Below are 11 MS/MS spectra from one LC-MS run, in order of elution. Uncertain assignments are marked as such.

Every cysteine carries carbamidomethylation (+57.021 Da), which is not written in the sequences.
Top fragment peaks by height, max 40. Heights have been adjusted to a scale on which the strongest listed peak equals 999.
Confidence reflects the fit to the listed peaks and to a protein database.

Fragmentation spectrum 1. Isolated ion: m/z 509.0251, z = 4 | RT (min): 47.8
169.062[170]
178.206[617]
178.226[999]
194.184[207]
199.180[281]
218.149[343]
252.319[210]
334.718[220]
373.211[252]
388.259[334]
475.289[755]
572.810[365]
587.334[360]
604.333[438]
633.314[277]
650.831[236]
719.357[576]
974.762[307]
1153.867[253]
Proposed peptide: IASHSHVK[GG]GLGLDESGLAK [90%]
Modified residues: a diglycine remnant of ubiquitin on K8 | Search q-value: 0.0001 | Organism: Homo sapiens
Fragment annotation: y2 (218.149); y4 (388.259); y5 (475.289); y6 (604.333); y7 (719.357); b6 (633.314); b10^2 (572.810)

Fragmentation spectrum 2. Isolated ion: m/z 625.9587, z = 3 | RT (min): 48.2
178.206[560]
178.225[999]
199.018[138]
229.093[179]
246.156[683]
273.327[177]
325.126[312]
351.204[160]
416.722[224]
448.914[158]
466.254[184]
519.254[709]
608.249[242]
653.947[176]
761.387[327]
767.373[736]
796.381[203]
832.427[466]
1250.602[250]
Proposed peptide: GGGGGGPGEGFDVAK[GG]TGDAR [90%]
Modified residues: a diglycine remnant of ubiquitin on K15 | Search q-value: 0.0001 | Organism: Homo sapiens
Fragment annotation: y2 (246.156); y5 (519.254); y6 (761.387); y7 (832.427); y7^2 (416.722); y8^2 (466.254); y11 (1250.602); y14^2 (767.373); b4 (229.093); b6-H2O (325.126); b9-H2O (608.249)

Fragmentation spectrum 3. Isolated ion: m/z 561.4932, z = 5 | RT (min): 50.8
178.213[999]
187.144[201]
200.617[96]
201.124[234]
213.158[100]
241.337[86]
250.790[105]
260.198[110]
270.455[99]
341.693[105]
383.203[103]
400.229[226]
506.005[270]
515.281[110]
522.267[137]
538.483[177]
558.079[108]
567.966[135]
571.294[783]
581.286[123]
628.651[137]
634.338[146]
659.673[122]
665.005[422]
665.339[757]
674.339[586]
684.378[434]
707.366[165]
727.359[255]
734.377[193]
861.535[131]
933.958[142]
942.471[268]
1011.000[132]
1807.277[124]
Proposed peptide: DGFHLVKDK[GG]ADRTQTGHVLGNPQR [30%]; DGFHLVK[GG]DKADRTQTGHVLGNPQR [30%]
Positional isomers that this scan does not fully resolve.
Fragment annotation (best match): y3 (400.229); y3^2 (200.617); y5 (571.294); y6 (684.378); y23^5 (538.483); b16^2 (942.471); b16^3 (628.651); b17^2 (1011.000); b17^3 (674.339); b18^3 (707.366); y3-NH3 (383.203); b16-NH3^2 (933.958); p-NH3^5 (558.079)

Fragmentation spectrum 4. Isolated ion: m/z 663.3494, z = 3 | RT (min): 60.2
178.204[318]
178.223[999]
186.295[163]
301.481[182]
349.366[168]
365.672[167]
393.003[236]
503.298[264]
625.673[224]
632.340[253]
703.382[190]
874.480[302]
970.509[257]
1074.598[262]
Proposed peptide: RSWQENISLK[GG]ELQSR [90%]
Modified residues: a diglycine remnant of ubiquitin on K10 | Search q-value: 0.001 | Organism: Homo sapiens
Fragment annotation: y4 (503.298); y5 (632.340); y6 (874.480); y8 (1074.598)

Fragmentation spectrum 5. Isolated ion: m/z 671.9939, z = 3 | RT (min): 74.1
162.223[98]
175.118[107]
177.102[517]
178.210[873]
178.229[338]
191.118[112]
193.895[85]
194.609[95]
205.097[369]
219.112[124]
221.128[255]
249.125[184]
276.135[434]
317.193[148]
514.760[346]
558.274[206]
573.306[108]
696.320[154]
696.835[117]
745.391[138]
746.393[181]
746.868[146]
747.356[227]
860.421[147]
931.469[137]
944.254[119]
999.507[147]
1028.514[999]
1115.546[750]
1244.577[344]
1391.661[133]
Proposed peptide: GFAFVTFESPADAK[GG]DAAR [99%]
Modified residues: a diglycine remnant of ubiquitin on K14 | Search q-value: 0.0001
Fragment annotation: y1 (175.118); y3 (317.193); y6 (745.391); y7 (860.421); y8 (931.469); y9 (1028.514); y9^2 (514.760); y10 (1115.546); y10^2 (558.274); y11 (1244.577); y12 (1391.661); y12^2 (696.320); y13^2 (746.868); b2 (205.097); b3 (276.135); a2 (177.102); FA-CO internal (191.118); FA internal (219.112); TF-CO internal (221.128); TF internal (249.125)

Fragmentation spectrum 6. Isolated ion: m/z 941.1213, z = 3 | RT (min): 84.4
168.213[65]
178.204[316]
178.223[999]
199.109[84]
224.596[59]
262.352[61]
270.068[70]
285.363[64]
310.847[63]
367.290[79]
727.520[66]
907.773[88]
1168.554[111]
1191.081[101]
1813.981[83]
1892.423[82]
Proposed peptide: TPELNLDQFHDK[GG]TPYTIMFGPDK [55%]
Fragment annotation: y10 (1168.554); y19^2 (1191.081); b2 (199.109)

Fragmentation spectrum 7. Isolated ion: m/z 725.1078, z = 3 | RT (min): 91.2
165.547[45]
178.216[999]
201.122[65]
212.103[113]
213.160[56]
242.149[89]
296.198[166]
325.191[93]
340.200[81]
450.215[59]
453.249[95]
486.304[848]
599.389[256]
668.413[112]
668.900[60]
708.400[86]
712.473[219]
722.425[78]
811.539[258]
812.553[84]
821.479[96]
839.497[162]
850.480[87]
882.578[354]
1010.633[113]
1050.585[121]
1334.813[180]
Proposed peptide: VTIAQGGVLPNIQAVLLPK[GG]K [90%]
Modified residues: a diglycine remnant of ubiquitin on K19 | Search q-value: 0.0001
Fragment annotation: y3 (486.304); y4 (599.389); y5 (712.473); y6 (811.539); y7 (882.578); y8 (1010.633); y11 (1334.813); b2 (201.122); b9 (839.497); b11 (1050.585); b3-H2O (296.198); b8-H2O (708.400); b9-H2O (821.479); PN internal (212.103); VL internal (213.160); IQ internal (242.149); PK[GG] internal (340.200)

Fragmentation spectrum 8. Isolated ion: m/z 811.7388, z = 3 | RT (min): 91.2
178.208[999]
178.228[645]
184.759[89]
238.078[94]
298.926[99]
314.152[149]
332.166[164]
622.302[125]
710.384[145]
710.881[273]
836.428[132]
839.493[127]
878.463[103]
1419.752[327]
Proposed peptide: MSLFYAEATPMLK[GG]TLSDATTK [60%]
Fragment annotation: y6 (622.302); y8 (836.428); y12 (1419.752); y12^2 (710.384); b3 (332.166); b3-H2O (314.152)

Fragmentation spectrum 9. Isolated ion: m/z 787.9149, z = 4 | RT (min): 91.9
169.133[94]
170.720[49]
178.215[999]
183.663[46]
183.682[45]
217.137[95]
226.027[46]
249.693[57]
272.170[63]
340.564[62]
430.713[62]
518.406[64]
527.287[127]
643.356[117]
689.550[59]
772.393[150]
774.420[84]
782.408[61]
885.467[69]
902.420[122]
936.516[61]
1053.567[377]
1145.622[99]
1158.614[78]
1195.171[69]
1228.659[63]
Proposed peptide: LMNETTAVALAYGIYKQDLPALEEK[GG]PR [60%]
Fragment annotation: y2 (272.170); y4 (643.356); y5 (772.393); y6 (885.467); y8 (1053.567); y8^2 (527.287); a2 (217.137); PALEEK[GG] internal (782.408)

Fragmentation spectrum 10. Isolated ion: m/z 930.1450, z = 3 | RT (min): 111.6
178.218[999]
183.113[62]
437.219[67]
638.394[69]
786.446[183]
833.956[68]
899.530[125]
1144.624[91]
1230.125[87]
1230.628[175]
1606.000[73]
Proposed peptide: VTEPYNDLVK[GG]EELNMIQGALELR [60%]
Fragment annotation: y7 (786.446); y8 (899.530); y10 (1144.624); y20^2 (1230.125); b2-H2O (183.113); y20^2 isotope (1230.628)

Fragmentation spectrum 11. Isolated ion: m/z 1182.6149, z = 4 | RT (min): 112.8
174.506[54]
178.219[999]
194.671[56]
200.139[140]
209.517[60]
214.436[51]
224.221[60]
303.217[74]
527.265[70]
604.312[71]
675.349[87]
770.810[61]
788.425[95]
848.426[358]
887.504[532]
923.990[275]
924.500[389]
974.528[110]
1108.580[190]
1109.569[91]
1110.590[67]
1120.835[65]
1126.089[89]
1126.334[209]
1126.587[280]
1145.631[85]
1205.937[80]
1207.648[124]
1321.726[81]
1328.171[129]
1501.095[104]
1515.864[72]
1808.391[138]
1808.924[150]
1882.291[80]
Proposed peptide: NIPPYFVALVPQEEELDDQK[GG]IQVTPPGFQLVFLPFADDKR [60%]
Fragment annotation: y2 (303.217); y5 (604.312); y7 (848.426); y9 (1108.580); y10 (1207.648); y16^2 (923.990); y17^2 (974.528); b12-H2O (1321.726); a2 (200.139); PPGFQ internal (527.265); PPYFVA internal (675.349); y16^2 isotope (924.500)

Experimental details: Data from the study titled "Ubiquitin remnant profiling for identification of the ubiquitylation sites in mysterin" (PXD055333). The origin of the sample is Homo sapiens. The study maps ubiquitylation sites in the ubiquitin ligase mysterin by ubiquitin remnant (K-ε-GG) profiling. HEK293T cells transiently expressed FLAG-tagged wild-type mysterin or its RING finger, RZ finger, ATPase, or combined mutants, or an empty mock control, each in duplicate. Sample details: strain: HEK293T; material: cells; genotype: mysterin RING finger and RZ finger mutant (H4014N/H4509A) overexpression; extract: K-ε-GG ubiquitin remnant peptide enrichment. enzyme=trypsin. Mass spectrometer: Orbitrap Fusion Lumos. Fragmentation method: HCD.